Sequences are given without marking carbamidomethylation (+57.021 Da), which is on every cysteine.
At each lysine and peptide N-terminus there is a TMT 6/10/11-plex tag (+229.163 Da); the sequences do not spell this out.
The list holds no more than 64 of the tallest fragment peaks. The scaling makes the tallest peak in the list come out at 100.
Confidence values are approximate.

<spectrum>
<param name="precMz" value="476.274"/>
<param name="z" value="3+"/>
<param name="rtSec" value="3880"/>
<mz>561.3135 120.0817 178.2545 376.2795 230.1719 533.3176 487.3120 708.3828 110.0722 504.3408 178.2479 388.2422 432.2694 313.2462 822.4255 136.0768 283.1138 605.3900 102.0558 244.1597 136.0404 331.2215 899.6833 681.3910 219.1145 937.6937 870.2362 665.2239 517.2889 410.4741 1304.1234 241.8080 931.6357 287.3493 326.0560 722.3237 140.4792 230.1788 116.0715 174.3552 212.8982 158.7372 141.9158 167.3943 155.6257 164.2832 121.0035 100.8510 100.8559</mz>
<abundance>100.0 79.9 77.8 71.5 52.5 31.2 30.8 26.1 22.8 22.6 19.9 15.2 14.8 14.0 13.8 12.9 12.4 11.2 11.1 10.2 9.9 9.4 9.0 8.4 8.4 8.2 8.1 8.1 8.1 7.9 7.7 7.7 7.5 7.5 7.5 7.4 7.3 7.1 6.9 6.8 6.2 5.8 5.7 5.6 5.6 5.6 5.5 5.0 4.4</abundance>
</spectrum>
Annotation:
376.28  y1 +K
504.34  y2 +Q
605.39  y3 +T
331.22  b1 +T
432.27  b2 +T
561.31  b3 +E
708.38  b4 +F
822.43  b5 +N
487.31  y2-NH3
244.16  y2-NH3^2
533.32  a3
102.06  E immonium
120.08  F immonium
230.17  cleaved tag
Peptide: TTEFNTQK
Match confidence: near certain, 99%
Lower-ranked matches: none close
Modifications: only the fixed ones | Elemental formula: C57[13C]8H105N13[15N]2O20 | Calculated monoisotopic mass: 1425.7869 Da | Share of listed intensity explained: 56% | Bond coverage: 7 of 7 | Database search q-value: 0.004 | Protein match: Flagellin (Dhaf_4189, B8FTV4) | Species: Desulfitobacterium hafniense | Neutral mass: 1425.800 Da | Cleavage: one end was not made by the enzyme

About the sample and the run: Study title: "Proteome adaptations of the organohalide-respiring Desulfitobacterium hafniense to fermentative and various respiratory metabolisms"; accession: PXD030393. The biological source of the sample is Desulfitobacterium hafniense DCB-2. Recorded for this sample: strain: DCB-2; material: cells; extract: OFF-Gel peptide fraction; fraction: 03. Proteins were digested with trypsin. Tandem mass spectra were obtained on Orbitrap Fusion Lumos by means of HCD fragmentation.